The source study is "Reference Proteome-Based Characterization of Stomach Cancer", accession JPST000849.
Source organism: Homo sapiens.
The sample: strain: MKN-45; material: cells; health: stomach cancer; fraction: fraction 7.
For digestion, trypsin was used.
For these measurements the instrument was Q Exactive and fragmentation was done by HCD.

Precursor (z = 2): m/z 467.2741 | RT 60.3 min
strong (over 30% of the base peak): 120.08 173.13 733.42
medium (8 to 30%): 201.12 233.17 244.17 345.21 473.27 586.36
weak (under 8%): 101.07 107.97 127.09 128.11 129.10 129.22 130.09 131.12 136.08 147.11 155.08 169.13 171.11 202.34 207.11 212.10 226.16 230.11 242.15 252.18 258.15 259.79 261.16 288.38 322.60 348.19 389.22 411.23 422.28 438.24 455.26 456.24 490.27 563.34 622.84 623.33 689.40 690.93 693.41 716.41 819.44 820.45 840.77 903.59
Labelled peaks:
- a2, 173.13
- y6, 733.42
- F immonium, 120.08
- y2, 244.17
- b2, 201.12
- y5, 586.36
- y3, 345.21
- y4, 473.27
- internal LF-CO, 233.17
- internal FLQ, 389.22
- internal FLQT, 490.27
- internal LF, 261.16
- y2-H2O, 226.16
- Q immonium, 101.07
- y4-H2O, 455.26
- y1, 147.11
- y4-NH3, 456.24
- internal LQ, 242.15
- y1-H2O, 129.10
- internal QT, 230.11
- y1-NH3, 130.09
- internal QT-H2O, 212.10
- b3, 348.19
Peptide call: SLFLQTPK [0.99]
Mods: none
Formula: C44H72N10O12
Theoretical neutral mass: 932.5331 Da
Precursor mass error: +0.6 ppm
Intensity explained: 83%
Cleavages seen: 6 of 7
From protein: L-lactate dehydrogenase B chain (LDHB, P07195)
Neutral mass: 932.534 Da
Peptide ends: one end was not made by the enzyme
Residues whose order the peaks leave open: S1-L2